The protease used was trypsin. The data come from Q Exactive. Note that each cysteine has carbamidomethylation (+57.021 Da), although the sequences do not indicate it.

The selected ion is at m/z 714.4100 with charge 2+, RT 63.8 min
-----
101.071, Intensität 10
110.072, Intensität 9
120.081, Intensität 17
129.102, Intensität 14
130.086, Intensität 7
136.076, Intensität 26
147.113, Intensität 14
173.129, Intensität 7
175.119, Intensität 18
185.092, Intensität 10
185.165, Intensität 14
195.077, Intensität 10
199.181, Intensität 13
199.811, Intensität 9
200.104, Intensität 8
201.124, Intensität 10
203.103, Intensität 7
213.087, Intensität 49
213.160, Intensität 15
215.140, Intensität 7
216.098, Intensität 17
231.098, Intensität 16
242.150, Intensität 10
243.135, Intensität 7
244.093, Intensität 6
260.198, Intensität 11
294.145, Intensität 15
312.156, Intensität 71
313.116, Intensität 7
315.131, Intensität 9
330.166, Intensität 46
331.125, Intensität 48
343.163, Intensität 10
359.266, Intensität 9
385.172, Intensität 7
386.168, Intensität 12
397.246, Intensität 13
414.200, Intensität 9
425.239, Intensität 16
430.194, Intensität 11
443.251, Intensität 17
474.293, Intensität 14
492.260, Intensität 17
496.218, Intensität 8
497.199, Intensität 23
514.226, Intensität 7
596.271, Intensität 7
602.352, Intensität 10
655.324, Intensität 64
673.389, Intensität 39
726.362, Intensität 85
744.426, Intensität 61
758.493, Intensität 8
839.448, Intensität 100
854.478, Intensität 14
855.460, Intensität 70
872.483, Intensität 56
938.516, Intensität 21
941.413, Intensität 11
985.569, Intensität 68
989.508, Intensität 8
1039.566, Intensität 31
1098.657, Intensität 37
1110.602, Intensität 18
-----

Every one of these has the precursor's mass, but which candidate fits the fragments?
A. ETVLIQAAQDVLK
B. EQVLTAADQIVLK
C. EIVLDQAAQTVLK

A
Count of matched b and y ions: 13 for A, 3 for B and 4 for C.

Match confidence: 0.99
Ion assignments: 101.071 [Q immonium], 129.102 [y(1)-H2O], 130.086 [y(1)-NH3], 147.113 [y(1)], 173.129 [TV-CO internal], 185.165 [VL-CO internal], 200.104 [QA internal], 201.124 [TV internal], 203.103 [a(2)], 213.087 [b(2)-H2O], 213.160 [VL internal], 216.098 [QD-CO internal], 231.098 [b(2)], 242.150 [IQ internal], 244.093 [QD internal], 260.198 [y(2)], 312.156 [b(3)-H2O], 315.131 [AQD internal], 330.166 [b(3)], 343.163 [QDV internal], 359.266 [y(3)], 386.168 [AAQD internal], 414.200 [AQDV internal], 425.239 [b(4)-H2O], 443.251 [b(4)], 474.293 [y(4)], 602.352 [y(5)], 673.389 [y(6)], 744.426 [y(7)], 854.478 [y(8)-H2O], 855.460 [y(8)-NH3], 872.483 [y(8)], 985.569 [y(9)], 1098.657 [y(10)]